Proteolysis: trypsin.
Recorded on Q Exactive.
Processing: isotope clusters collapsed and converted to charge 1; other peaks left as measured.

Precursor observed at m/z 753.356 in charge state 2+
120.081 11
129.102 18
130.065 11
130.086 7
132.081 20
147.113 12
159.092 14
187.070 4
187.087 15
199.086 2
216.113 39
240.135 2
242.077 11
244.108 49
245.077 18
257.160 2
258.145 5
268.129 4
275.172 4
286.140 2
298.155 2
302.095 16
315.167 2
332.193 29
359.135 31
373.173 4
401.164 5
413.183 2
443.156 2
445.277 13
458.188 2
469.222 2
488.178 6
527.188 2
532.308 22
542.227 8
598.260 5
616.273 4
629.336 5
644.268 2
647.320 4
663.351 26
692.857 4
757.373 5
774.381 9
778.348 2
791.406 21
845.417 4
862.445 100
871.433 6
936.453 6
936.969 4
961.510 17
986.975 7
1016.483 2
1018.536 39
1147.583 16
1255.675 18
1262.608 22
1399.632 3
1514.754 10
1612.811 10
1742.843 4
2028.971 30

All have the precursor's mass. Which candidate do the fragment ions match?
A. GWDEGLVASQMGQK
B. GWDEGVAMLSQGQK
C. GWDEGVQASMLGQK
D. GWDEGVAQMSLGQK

D, which is GWDEGVAQMSLGQK. Compare the matched b and y ions: 10 for A, 13 for B, 14 for C and 16 for D.

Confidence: 99%
Assigned peaks: y_1-H2O+ 129.102, y_1-NH3+ 130.086, y_1+ 147.113, imm W 159.092, int. EG 187.070, a_2+ 216.113, b_2+ 244.108, int. DE 245.077, y_2-H2O+ 257.160, y_2-NH3+ 258.145, int. EGV-H2O 268.129, y_2+ 275.172, int. EGV 286.140, y_3-NH3+ 315.167, y_3+ 332.193, b_3+ 359.135, int. DEGV 401.164, y_4+ 445.277, b_4+ 488.178, b_5-H2O+ 527.188, y_5+ 532.308, a_6+ 616.273, b_6+ 644.268, y_6+ 663.351, y_7-NH3+ 774.381, y_7+ 791.406, y_8-NH3+ 845.417, y_8+ 862.445, y_9+ 961.510, y_10+ 1018.536, y_11+ 1147.583, y_12+ 1262.608